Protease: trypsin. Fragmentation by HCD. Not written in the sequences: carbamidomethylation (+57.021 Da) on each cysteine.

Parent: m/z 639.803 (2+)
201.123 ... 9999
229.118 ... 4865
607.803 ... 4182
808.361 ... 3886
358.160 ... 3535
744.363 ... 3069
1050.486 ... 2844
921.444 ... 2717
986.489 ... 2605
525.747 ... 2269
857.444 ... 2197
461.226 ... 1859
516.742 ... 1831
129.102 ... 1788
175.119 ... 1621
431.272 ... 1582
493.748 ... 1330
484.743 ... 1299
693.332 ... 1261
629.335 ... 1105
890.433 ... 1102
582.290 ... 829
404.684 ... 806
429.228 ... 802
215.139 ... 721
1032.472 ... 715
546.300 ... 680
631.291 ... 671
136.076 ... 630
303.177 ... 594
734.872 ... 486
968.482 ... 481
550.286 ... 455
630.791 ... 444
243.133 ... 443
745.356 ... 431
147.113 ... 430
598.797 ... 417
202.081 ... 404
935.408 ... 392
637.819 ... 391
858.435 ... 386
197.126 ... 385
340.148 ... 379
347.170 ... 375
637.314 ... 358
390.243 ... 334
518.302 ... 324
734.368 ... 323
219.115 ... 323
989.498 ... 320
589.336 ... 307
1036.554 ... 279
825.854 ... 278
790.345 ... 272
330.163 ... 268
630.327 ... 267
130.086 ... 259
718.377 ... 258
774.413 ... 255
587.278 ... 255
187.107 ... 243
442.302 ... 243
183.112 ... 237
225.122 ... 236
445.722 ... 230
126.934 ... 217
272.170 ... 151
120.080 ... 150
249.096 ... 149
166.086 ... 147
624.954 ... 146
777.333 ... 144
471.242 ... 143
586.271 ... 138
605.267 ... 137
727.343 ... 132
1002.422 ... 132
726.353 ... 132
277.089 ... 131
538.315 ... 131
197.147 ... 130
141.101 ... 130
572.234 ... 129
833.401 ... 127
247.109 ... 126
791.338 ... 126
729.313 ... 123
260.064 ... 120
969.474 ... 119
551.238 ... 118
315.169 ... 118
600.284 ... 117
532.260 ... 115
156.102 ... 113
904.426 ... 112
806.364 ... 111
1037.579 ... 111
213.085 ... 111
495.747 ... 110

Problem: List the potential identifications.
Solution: DIEIDM[Oxidation]DKQR
Posterior probability: 0.99
Runners-up: none

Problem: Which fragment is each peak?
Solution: y1 at 175.119 | a2 at 201.123 | int(IE-CO) at 215.139 | int(IE-H2O) at 225.122 | b2 at 229.118 | int(IE) at 243.133 | y2 at 303.177 | y5-CH4SO^2 at 315.169 | a3 at 330.163 | b3-H2O at 340.148 | y5^2 at 347.170 | b3 at 358.160 | y6^2 at 404.684 | y7-CH4SO^2 at 429.228 | y3 at 431.272 | y7^2 at 461.226 | b4 at 471.242 | y8-CH4SO^2 at 493.748 | y8-H2O^2 at 516.742 | y8^2 at 525.747 | y4 at 546.300 | y9-CH4SO^2 at 550.286 | y9^2 at 582.290 | b5 at 586.271 | prec-CH4SO^2 at 607.803 | y5-CH4SO at 629.335 | prec-H2O^2 at 630.791 | prec-NH3^2 at 631.291 | y5 at 693.332 | y6-CH4SO at 744.363 | y6-H2O at 790.345 | y6-NH3 at 791.338 | y6 at 808.361 | y7-CH4SO at 857.444 | y7-NH3 at 904.426 | y7 at 921.444 | y8-CH4SO at 986.489 | y8-H2O at 1032.472 | y8 at 1050.486

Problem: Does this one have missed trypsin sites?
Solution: missed=1; after K8.

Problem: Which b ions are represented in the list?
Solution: b2, b3, b4 and b5.

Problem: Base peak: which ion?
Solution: That's a2 at m/z 201.123, in other words the first 2 residues (DI), charge 1+, minus CO.

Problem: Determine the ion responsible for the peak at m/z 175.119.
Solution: Ion: y1. m/z: 175.119. Corresponds to the last residue (R), charge 1+.